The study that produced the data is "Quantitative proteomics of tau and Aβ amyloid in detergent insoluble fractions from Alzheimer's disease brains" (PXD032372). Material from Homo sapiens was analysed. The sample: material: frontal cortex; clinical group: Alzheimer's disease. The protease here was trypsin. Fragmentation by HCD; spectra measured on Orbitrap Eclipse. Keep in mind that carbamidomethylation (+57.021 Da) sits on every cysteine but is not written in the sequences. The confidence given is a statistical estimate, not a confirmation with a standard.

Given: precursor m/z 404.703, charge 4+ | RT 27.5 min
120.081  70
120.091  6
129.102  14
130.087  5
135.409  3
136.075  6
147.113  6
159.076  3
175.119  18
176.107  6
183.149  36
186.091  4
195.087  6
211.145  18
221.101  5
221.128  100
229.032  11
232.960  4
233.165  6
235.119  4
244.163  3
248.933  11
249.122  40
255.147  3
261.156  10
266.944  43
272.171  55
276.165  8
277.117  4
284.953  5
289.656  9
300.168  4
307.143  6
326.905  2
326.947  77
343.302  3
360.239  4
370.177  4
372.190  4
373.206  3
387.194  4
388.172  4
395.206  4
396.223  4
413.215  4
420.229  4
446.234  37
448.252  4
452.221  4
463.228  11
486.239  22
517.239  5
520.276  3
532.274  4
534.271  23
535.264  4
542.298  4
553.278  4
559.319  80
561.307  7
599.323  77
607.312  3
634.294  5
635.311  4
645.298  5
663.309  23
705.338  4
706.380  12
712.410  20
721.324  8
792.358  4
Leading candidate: GHSLGTASGNPHLDPR (90%)
Modifications: none; Chemical formula: C67H106N24O23; Calculated monoisotopic mass: 1614.7863 Da; Bond coverage: 7 of 15; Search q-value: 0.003; Residues whose order the peaks leave open: G1-H2, S3-L4, A7-L13
Fragment ions:
| m/z | ion |
|---|---|
| 175.119 | y1 |
| 272.171 | y2 |
| 387.194 | y3 |
| 532.274 | y10^2 |
| 195.087 | b2 |
| 395.206 | b4 |
| 452.221 | b5 |
| 553.278 | b6 |
| 255.147 | y2-17 |
| 370.177 | y3-17 |
| 535.264 | b6-18 |